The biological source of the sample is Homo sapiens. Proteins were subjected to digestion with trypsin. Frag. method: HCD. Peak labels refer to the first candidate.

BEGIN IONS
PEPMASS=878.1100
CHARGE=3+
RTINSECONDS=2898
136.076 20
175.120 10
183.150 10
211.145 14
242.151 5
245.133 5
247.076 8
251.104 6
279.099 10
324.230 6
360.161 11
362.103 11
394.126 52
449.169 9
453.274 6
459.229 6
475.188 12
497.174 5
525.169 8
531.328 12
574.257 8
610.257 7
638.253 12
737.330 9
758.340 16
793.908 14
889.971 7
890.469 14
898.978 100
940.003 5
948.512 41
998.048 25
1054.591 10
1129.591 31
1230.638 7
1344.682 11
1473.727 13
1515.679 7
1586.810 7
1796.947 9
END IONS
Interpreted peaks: 175.120 [y1], 531.328 [y4], 1129.591 [y9], 1230.638 [y10], 1344.682 [y11], 1473.727 [y12], 1586.810 [y13], 793.908 [y13(2+)], 1796.947 [y15], 898.978 [y15(2+)], 948.512 [y16(2+)], 998.048 [y17(2+)], 1054.591 [y18(2+)], 279.099 [b2], 394.126 [b3], 525.169 [b4], 638.253 [b5], 889.971 [y15-H2O(2+)], 890.469 [y15-NH3(2+)], 940.003 [y16-NH3(2+)], 251.104 [a2], 497.174 [a4], 610.257 [a5], 183.150 [int PI-CO], 211.145 [int PI], 245.133 [int ML], 247.076 [int DM], 324.230 [int PII], 360.161 [int DML], 362.103 [int DDM], 453.274 [int PIIE], 459.229 [int DMLV], 475.188 [int DDML], 136.076 [imm Y]
Putative peptide: YDDMLVVPIIENTPEEKDLKDR, probability 0.90
Mods: none
Chemical formula: C115H186N28O40S
Calculated monoisotopic mass: 2631.3102 Da
Precursor error: -0.8 ppm
Matched intensity: 91%
Cleavages seen: 13 of 21
Source protein: Methylthioribulose-1-phosphate dehydratase (APIP, Q96GX9)
Protein's organism: Homo sapiens
Precursor neutral mass: 2631.308 Da